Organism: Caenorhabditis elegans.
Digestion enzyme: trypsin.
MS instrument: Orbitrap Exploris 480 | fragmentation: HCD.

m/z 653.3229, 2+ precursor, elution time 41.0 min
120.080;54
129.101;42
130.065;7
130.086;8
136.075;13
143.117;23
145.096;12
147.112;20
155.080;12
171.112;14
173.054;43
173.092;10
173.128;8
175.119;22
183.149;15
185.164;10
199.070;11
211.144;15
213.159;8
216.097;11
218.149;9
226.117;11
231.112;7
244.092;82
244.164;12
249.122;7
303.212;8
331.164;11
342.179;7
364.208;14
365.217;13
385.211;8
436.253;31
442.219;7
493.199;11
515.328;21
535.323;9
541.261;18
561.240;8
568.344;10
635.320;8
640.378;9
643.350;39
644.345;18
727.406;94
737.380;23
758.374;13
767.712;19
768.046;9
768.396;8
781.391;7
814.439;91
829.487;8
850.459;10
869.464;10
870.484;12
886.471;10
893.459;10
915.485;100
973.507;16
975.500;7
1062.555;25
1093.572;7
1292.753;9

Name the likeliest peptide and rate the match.
1. DGAFTSPDLLNR [99%]

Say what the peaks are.
915.485 y8 | 727.406 y6 | 814.439 y7 | 244.092 b3 | 120.080 imm(F) | 173.054 b2 | 1062.555 y9 | 175.119 y1 | 515.328 y4 | 364.208 y6++ | 216.097 a3 | 231.112 internal-FT-H2O | 249.122 internal-FT

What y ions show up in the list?
y1, y4, y6, y7, y8 and y9.

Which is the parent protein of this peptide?
Piwi domain-containing protein (vsra-1, A0ACB0XJX6), residues 484 to 495.